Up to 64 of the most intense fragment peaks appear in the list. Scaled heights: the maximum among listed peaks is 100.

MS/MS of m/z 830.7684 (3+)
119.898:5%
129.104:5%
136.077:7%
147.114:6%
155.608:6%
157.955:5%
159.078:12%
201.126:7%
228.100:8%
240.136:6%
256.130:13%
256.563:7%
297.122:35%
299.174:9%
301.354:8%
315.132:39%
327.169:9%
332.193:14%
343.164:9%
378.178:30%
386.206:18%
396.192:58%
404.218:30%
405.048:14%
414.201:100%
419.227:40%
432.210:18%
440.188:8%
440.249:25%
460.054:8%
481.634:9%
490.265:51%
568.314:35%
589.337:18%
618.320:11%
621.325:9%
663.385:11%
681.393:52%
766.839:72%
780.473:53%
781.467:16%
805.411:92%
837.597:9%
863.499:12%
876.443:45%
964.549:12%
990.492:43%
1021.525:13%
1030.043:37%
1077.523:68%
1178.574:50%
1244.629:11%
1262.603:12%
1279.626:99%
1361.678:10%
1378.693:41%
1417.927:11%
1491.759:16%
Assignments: 147.11 = y(1) +K | 332.19 = y(3) +GQ | 419.23 = y(4) +S | 490.27 = y(5) +A | 589.34 = y(6) +V | 805.41 = y(8) +SE | 876.44 = y(9) +A | 990.49 = y(10) +N | 1077.52 = y(11) +S | 1178.57 = y(12) +T | 1279.63 = y(13) +T | 1378.69 = y(14) +V | 1030.04 = y(21)²⁺ | 159.08 = b(2) +AS | 432.21 = b(5) +SSV | 129.10 = y(1)-H2O | 1262.60 = y(13)-NH3 | 1021.53 = y(21)-NH3²⁺ | 228.10 = b(3)-H2O | 315.13 = b(4)-H2O | 414.20 = b(5)-H2O | 404.22 = a(5) | 201.13 = internal-SL | 256.13 = internal-PAS | 568.31 = internal-PASLAQ
Sequence: ASSSVPASLAQLVTTSNASEVASGQK
Probability: 99%
Modified residues: none; Formula: C103H176N30O41; Matched intensity: 61%; Backbone bonds with an ion: 14 of 25; Protein: Centrosomal protein of 120 kDa (CEP120, Q8N960); Species: Homo sapiens; Precursor neutral mass: 2489.283 Da

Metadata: The sample originates from Homo sapiens. Digestion enzyme: trypsin. How were the ions fragmented? By HCD.